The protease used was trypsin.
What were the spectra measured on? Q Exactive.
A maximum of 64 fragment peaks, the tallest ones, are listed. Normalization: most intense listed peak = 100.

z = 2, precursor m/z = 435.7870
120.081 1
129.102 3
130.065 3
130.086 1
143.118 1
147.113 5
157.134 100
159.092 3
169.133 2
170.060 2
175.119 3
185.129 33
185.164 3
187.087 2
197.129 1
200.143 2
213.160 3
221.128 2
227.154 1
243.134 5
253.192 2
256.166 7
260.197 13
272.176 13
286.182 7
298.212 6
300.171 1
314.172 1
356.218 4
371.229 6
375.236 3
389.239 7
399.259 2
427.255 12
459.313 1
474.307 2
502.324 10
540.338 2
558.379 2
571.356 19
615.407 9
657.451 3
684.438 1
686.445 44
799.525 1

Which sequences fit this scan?
AIALIELK
ID confidence: high
Also possible: nothing close

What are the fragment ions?
* 129.102 = y_1-H2O
* 130.086 = y_1-NH3
* 147.113 = y_1
* 157.134 = a_2
* 185.129 = b_2
* 243.134 = internal IE
* 256.166 = b_3
* 260.197 = y_2
* 298.212 = internal IAL
* 356.218 = internal LIE
* 371.229 = y_3-H2O
* 389.239 = y_3
* 427.255 = internal ALIE
* 502.324 = y_4
* 615.407 = y_5
* 686.445 = y_6
* 799.525 = y_7

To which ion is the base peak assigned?
m/z 157.134: a_2, the first 2 residues (AI), charge 1+, minus CO.